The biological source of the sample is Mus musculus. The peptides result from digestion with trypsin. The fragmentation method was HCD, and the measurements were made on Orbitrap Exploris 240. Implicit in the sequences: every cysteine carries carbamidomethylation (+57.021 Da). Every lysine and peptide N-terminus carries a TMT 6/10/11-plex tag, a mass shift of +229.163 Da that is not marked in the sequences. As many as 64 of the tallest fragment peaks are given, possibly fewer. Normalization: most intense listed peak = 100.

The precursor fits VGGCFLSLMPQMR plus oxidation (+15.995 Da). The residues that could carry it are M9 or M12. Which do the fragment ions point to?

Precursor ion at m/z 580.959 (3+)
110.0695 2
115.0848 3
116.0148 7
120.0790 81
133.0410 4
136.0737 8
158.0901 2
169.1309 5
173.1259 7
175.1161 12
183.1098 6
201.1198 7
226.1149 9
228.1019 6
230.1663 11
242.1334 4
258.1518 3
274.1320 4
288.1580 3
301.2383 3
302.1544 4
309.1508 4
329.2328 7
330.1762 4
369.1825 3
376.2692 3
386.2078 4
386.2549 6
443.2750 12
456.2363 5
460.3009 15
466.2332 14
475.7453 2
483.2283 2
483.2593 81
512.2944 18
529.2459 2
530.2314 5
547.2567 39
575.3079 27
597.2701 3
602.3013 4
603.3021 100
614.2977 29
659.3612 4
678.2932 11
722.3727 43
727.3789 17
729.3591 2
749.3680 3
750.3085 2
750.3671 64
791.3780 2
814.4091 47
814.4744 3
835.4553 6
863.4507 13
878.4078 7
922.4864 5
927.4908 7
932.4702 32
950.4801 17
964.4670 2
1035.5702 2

The fragment evidence, y4(2+) at 274.1320 and y4 at 547.2567, agrees with M12 but not with M9. With the modification at M12, the peptide reads VGGCFLSLMPQM(+15.99)R.

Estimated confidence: 0.99
Assigned peaks: 120.0790: imm. F, 133.0410: imm. C(cam), 158.0901: y1-NH3, 173.1259: LS-CO internal, 175.1161: y1, 183.1098: LS-H2O internal, 201.1198: LS internal, 226.1149: PQ internal, 230.1663: cleaved tag, 242.1334: y4-CH4SO(2+), 258.1518: y2-CH4SO, 274.1320: y4(2+), 301.2383: a1, 329.2328: b1, 386.2078: y3-CH4SO, 386.2549: b2, 443.2750: b3, 483.2593: y4-CH4SO, 529.2459: y4-H2O, 530.2314: y4-NH3, 547.2567: y4, 575.3079: a4, 603.3021: b4, 614.2977: y5-CH4SO, 678.2932: y5, 722.3727: a5, 727.3789: y6-CH4SO, 750.3671: b5, 791.3780: y6, 814.4091: y7-CH4SO, 835.4553: a6, 863.4507: b6, 878.4078: y7, 922.4864: a7, 927.4908: y8-CH4SO, 932.4702: b7-H2O, 950.4801: b7